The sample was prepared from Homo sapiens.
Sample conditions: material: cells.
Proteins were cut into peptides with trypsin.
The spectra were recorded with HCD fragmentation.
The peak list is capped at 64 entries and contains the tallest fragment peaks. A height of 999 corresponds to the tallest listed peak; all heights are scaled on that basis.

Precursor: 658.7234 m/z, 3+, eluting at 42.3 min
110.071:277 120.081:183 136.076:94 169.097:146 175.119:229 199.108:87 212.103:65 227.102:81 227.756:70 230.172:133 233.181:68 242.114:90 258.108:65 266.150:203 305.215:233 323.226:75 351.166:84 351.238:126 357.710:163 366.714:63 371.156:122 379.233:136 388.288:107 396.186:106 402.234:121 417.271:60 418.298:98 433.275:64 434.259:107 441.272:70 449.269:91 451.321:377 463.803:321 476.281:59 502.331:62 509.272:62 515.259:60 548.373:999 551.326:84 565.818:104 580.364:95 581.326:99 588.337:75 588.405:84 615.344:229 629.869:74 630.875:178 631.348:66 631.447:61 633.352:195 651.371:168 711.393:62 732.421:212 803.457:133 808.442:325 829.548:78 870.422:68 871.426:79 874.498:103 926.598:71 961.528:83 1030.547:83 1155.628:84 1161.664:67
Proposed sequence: (+304.21)-GSPSVAASSPPAIPK(+304.21) 99%
Mods: a TMTpro tag on the N-terminus and a TMTpro tag on K15
Mass error: +2.1 ppm
Share of listed intensity explained: 42%
Bond coverage: 10 of 14
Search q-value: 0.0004
Source protein: Zinc finger protein 592 (ZNF592, Q92610)
Taxon: Homo sapiens
Measured neutral mass: 1973.148 Da
Stretches of unproven order: G1-S2, P3-S4, P11-I13
Fragment annotation:
266.150 internal-PPA
305.215 cleaved tag
379.233 internal-PPAI
449.269 b2
451.321 y1
463.803 y6^2
548.373 y2
615.344 b4-H2O
633.352 b4
732.421 b5
803.457 b6
829.548 y5
874.498 b7
926.598 y6
961.528 b8
1030.547 b9-H2O